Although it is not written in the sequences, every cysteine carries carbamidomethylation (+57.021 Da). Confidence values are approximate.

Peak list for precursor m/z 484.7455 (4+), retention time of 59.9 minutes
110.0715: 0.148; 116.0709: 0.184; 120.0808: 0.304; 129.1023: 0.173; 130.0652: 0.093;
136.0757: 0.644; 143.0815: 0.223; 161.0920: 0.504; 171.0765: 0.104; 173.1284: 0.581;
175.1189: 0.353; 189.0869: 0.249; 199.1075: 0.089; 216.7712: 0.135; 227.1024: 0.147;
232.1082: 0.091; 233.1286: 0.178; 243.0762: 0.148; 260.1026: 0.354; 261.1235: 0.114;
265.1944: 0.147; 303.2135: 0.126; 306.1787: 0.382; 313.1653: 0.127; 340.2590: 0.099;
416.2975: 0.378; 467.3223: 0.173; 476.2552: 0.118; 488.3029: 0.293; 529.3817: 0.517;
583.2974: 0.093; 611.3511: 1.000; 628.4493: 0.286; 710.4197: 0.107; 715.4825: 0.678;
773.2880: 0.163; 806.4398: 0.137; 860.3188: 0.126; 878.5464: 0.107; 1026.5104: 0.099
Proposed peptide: TSMSNHTSDPYSVLLKR
ID confidence: 0.99
Modified residues: none | Formula: C82H134N24O28S | Calculated monoisotopic mass: 1934.9520 Da | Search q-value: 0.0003 | Protein match: Nucleolar GTP-binding protein 2 (A0A0F7SRX9) | Location: 104-120 | Residues whose order the peaks leave open: T1-S2, M3-D9
Assigned peaks: 175.1189 is y1, 303.2135 is y2, 416.2975 is y3, 529.3817 is y4, 265.1944 is y4^2, 628.4493 is y5, 715.4825 is y6, 878.5464 is y7, 488.3029 is y8^2, 583.2974 is y15^3, 189.0869 is b2, 171.0765 is b2-18, 161.0920 is a2, 233.1286 is internal PY-28, 261.1235 is internal PY, 110.0715 is imm. H, 136.0757 is imm. Y

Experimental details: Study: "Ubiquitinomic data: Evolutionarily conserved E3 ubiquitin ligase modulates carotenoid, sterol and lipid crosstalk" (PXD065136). This one is from Phaffia rhodozyma. The proteins were cleaved with trypsin. Data were collected with HCD fragmentation on Q Exactive HF-X.